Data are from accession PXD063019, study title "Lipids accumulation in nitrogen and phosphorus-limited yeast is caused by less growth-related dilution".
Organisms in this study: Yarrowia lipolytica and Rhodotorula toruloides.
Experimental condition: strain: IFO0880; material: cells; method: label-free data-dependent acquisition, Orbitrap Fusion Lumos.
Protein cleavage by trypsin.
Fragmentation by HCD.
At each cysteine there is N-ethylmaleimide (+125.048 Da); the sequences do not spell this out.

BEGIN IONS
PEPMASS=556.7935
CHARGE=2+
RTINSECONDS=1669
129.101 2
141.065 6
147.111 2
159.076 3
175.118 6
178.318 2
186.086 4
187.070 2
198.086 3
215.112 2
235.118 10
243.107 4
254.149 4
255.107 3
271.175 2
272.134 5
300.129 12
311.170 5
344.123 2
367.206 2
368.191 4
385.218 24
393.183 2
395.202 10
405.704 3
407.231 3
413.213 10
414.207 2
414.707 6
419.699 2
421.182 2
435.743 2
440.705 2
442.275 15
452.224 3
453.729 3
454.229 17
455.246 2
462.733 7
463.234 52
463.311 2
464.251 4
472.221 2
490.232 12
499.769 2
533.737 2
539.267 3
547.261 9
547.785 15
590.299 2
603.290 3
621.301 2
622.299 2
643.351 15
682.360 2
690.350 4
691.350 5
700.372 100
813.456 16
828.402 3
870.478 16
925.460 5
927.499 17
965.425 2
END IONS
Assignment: GGAGGLGSNPAVR (99%)
Formula: C45H77N17O16 | Theoretical neutral mass: 1111.5734 Da | Precursor error: -0.9 ppm | Share of listed intensity explained: 58% | Backbone bonds with an ion: 8 of 12 | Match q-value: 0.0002 | Residues whose order the peaks leave open: S8-N9, P10-V12
Fragment matches: y1 (175.118), y4 (442.275), y6 (643.351), y7 (700.372), y8 (813.456), y8++ (407.231), y9 (870.478), y9++ (435.743), y10 (927.499), y10++ (464.251), y11++ (499.769), b3 (186.086), b4 (243.107), b5 (300.129), b6 (413.213), y7-H2O (682.360), y10-H2O++ (455.246), b6-H2O (395.202), b7-H2O (452.224), a4 (215.112), a5 (272.134), a6 (385.218), p-H2O++ (547.785)